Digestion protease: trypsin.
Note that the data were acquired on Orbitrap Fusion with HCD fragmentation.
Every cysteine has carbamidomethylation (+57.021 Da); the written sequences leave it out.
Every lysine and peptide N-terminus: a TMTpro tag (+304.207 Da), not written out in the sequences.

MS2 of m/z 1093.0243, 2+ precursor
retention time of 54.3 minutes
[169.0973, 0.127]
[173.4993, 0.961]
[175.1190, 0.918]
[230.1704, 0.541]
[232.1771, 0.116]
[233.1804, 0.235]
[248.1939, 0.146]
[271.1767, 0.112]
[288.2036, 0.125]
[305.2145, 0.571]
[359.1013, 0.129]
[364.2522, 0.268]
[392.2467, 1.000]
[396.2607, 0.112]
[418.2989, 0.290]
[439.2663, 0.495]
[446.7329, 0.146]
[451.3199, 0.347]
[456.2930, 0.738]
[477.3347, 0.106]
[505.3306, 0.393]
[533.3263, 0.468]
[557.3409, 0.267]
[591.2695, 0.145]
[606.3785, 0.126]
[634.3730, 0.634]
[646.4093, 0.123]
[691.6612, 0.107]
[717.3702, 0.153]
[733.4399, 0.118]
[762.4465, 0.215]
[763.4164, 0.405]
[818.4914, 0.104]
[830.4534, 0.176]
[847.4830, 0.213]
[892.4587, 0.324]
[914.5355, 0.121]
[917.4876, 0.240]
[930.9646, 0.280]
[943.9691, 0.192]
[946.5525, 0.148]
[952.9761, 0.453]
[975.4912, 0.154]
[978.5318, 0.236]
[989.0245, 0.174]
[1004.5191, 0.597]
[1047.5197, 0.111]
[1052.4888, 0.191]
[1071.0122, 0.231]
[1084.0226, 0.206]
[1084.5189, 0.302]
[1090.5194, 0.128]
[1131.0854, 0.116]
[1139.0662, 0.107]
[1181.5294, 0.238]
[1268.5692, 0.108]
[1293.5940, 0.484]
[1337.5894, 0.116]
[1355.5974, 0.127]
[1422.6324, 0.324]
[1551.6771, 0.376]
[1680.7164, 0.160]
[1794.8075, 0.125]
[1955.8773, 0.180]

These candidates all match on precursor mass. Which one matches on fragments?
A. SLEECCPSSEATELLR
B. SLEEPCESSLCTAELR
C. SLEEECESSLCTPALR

Candidate C, SLEEECESSLCTPALR.

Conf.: very strong
Fragment assignments: 175.1190: y1+; 288.2036: y2+; 456.2930: y4+; 557.3409: y5+; 717.3702: y6+; 830.4534: y7+; 917.4876: y8+; 1004.5191: y9+; 1293.5940: y11+; 1422.6324: y12+; 1551.6771: y13+; 1680.7164: y14+; 392.2467: b1+; 505.3306: b2+; 634.3730: b3+; 763.4164: b4+; 892.4587: b5+; 1052.4888: b6+; 1181.5294: b7+; 1268.5692: b8+; 1355.5974: b9+; 271.1767: y2-NH3+; 439.2663: y4-NH3+; 1337.5894: b9-H2O+; 364.2522: a1+; 477.3347: a2+; 606.3785: a3+; 1084.0226: p-H2O++; 1084.5189: p-NH3++; 169.0973: internal-PA; 305.2145: cleaved tag